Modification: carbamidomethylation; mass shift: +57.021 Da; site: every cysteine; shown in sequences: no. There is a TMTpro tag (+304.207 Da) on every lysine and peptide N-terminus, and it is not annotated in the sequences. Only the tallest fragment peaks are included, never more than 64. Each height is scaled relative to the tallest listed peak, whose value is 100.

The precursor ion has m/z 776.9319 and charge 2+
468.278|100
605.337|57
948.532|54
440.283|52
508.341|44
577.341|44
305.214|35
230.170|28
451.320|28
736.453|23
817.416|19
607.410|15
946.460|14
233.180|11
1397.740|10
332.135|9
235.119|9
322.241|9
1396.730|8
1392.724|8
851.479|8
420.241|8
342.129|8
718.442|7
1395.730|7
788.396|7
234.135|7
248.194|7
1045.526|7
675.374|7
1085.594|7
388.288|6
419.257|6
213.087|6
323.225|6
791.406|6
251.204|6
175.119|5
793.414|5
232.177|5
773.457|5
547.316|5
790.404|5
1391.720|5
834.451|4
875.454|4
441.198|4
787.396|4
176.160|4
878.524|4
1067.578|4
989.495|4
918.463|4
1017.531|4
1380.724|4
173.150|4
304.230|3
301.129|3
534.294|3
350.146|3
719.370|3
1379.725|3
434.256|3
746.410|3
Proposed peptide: YHPDEVGK 99%
Error: -3.2 ppm
Intensity explained: 70%
Cleavages seen: 7 of 7
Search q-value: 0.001
Residues the ladder does not order: none
Matched peaks:
- 213.09: internal-PD
- 235.12: internal-HP
- 305.21: intact tag
- 342.13: internal-PDE
- 350.15: internal-HPD
- 440.28: a1
- 441.20: internal-PDEV
- 451.32: y1
- 468.28: b1
- 508.34: y2
- 534.29: y7-H2O^2+
- 577.34: a2
- 605.34: b2
- 607.41: y3
- 718.44: y4-H2O
- 736.45: y4
- 817.42: b4
- 834.45: y5-NH3
- 851.48: y5
- 918.46: a5
- 946.46: b5
- 948.53: y6
- 1017.53: a6
- 1045.53: b6
- 1067.58: y7-H2O
- 1085.59: y7

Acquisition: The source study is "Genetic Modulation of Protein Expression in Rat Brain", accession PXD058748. The sample was obtained from Rattus norvegicus. Sample details: material: whole brain. For digestion, trypsin was used. Run on Orbitrap Fusion, fragmented with HCD.